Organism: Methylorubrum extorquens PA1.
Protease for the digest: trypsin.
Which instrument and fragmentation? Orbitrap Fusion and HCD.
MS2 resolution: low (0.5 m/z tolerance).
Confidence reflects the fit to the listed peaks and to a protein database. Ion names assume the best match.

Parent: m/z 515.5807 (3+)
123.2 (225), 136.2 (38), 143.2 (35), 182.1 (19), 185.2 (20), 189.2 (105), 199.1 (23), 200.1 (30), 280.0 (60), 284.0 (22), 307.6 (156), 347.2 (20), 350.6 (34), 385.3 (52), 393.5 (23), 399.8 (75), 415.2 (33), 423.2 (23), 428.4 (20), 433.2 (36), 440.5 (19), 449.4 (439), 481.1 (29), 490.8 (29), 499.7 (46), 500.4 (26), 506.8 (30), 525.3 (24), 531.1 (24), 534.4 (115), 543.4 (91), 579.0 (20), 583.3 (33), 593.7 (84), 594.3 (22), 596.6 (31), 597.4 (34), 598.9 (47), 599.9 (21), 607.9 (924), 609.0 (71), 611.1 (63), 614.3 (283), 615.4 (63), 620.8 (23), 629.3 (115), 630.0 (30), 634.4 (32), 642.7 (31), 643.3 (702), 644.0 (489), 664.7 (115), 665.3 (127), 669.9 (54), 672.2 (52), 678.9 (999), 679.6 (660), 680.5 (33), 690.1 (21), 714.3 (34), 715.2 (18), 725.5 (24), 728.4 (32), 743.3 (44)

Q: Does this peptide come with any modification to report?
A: No modifications to list.

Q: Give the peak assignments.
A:
678.9 → b13^2+
607.9 → b11^2+
643.3 → b12^2+
449.4 → b8^2+
614.3 → b5
307.6 → b5^2+
534.4 → b10-H2O^2+
189.2 → y2
543.4 → b10^2+
615.4 → b5 isotope
428.4 → b3

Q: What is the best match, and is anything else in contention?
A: RRDADPADTSEAAVA
Conf.: 99%
Next best: none close